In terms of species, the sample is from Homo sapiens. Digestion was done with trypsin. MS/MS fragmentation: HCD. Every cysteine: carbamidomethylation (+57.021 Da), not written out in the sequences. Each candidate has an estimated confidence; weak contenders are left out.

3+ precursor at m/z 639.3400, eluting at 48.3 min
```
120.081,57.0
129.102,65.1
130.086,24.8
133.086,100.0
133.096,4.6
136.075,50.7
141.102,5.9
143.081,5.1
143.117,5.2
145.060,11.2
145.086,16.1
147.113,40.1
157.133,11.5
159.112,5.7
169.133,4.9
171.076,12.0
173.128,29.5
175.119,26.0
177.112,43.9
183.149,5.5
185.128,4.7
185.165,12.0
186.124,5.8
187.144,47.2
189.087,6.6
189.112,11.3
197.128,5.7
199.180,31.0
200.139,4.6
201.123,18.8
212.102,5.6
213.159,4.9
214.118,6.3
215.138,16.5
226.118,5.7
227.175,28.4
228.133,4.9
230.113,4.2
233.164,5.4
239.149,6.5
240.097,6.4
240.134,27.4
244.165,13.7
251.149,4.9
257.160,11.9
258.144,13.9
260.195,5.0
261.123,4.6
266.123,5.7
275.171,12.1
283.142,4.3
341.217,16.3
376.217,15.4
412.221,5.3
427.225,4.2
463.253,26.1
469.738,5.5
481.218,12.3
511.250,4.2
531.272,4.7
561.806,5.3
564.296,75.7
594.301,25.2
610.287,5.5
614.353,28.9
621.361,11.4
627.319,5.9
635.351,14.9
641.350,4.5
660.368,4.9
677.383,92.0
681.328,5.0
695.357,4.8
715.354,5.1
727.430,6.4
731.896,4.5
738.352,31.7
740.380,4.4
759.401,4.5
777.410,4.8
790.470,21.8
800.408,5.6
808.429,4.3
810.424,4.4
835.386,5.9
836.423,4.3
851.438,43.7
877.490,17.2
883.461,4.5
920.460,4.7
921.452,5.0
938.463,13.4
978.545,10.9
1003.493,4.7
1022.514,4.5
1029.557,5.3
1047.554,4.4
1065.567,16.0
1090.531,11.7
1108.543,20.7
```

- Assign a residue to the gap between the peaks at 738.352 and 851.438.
  They sit 113.086 apart, and that matches leucine or isoleucine (L/I) (residue mass 113.084).

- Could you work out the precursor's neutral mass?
  1914.998 Da, the result of (m/z minus 1.00728) times 3.

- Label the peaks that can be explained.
  147.11: y(1) +K
275.17: y(2) +Q
376.22: y(3) +T
463.25: y(4) +S
564.30: y(5) +T
677.38: y(6) +I
790.47: y(7) +I
877.49: y(8) +S
978.55: y(9) +T
1065.57: y(10) +S
145.06: b(1) +(carb)-T
258.14: b(2) +I
610.29: b(5) +SQH
738.35: b(6) +Q
851.44: b(7) +I
938.46: b(8) +S
469.74: b(8)++
129.10: y(1)-H2O
130.09: y(1)-NH3
257.16: y(2)-H2O
1047.55: y(10)-H2O
777.41: y(14)-H2O++
240.13: b(2)-H2O
920.46: b(8)-H2O
921.45: b(8)-NH3
511.25: b(9)-H2O++
1108.54: b(10)-H2O
481.22: SQHQ internal

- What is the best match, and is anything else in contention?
  (carb)-TISQHQISTSIITSTQK, very strong

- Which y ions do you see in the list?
  y1, y2, y3, y4, y5, y6, y7, y8, y9 and y10.

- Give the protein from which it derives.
  NADH-ubiquinone oxidoreductase chain 5 (MT-ND5, P03915), residues 565 to 581.

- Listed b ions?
  b1, b2, b5, b6, b7 and b8.

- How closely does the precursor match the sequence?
  Compared with the calculated m/z (639.3410), the error amounts to -1.5 ppm.